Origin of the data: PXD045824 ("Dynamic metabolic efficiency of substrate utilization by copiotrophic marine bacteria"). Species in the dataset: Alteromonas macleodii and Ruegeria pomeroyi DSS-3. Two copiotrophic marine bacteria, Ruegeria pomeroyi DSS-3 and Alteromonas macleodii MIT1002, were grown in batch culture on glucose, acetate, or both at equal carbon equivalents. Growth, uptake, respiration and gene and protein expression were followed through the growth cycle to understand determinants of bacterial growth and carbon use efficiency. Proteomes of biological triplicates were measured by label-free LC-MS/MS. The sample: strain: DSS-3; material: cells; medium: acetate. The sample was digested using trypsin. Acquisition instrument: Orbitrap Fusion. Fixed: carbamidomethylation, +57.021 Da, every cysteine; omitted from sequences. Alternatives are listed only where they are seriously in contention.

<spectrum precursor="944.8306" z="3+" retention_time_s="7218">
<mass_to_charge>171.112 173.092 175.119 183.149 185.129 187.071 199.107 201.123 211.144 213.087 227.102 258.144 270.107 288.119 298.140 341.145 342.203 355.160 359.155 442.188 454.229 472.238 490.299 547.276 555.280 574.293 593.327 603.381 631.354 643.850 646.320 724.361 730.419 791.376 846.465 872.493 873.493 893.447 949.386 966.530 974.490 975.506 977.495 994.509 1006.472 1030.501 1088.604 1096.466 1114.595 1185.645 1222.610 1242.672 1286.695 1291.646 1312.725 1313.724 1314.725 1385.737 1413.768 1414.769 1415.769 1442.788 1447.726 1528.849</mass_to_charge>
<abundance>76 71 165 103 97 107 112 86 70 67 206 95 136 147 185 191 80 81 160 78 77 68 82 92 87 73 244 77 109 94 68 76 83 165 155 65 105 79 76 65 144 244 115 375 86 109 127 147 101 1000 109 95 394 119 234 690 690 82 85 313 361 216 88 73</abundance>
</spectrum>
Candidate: KTAVQFSMTPEAVGVTPLENELTTIR - 99%
Modifications: none; Formula: C124H206N32O41S; Error: -1.4 ppm; Share of listed intensity explained: 40%; Protein: Uncharacterized protein (SPO1751, Q5LSL6); Position in protein: 87-112; Organism: Ruegeria pomeroyi
Peak identities:
175.119 y(1)
258.144 internal GVT
298.140 internal PEA
454.229 internal PLEN
490.299 y(4)
593.327 y(10)^2+
603.381 y(5)
643.850 y(11)^2+
646.320 b(12)^2+
724.361 b(14)^2+
846.465 y(7)
893.447 b(8)
975.506 y(8)
994.509 b(9)
1088.604 y(9)
1185.645 y(10)
1222.610 b(23)^2+
1286.695 y(11)
1291.646 b(12)
1442.788 y(13)
1447.726 b(14)